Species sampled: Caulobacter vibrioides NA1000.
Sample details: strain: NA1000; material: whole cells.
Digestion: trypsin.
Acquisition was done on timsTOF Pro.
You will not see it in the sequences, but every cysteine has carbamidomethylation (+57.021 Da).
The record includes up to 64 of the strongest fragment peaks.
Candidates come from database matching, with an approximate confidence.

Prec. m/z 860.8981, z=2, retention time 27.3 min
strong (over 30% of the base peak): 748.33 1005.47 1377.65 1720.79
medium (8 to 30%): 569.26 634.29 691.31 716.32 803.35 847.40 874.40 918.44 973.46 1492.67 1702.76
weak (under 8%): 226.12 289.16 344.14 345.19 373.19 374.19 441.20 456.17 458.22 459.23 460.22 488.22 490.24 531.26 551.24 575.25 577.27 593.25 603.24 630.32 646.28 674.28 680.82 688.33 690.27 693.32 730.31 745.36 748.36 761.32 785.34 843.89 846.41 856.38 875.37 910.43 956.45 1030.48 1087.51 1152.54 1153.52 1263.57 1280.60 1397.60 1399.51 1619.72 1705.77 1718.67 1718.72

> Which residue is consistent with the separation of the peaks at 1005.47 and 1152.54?
The spacing of 147.07 matches phenylalanine (F), whose residue mass is 147.07.

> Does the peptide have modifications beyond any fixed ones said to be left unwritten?
No modification to report.

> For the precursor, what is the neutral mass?
Mass (neutral) 1719.782 Da, computed as (m/z − 1.00728) × 2.

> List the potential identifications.
IDDPQFSAVGGGSNSNR (confident)

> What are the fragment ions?
226.12 is internal PQ; 289.16 is y2; 344.14 is b3; 373.19 is internal PQF; 441.20 is b4; 456.17 is internal DDPQ; 460.22 is internal PQFS; 488.22 is internal DPQF; 490.24 is y4; 551.24 is b5-H2O; 569.26 is b5; 577.27 is y5; 630.32 is internal PQFSAV; 634.29 is y6; 674.28 is y7-NH3; 680.82 is y14-NH3++; 688.33 is a6; 691.31 is y7; 716.32 is b6; 748.33 is y8; 785.34 is b7-H2O; 803.35 is b7; 847.40 is y9; 856.38 is b8-H2O; 874.40 is b8; 918.44 is y10; 973.46 is b9; 1005.47 is y11; 1030.48 is b10; 1087.51 is b11; 1152.54 is y12; 1263.57 is y13-NH3; 1280.60 is y13; 1377.65 is y14; 1492.67 is y15; 1720.79 is precursor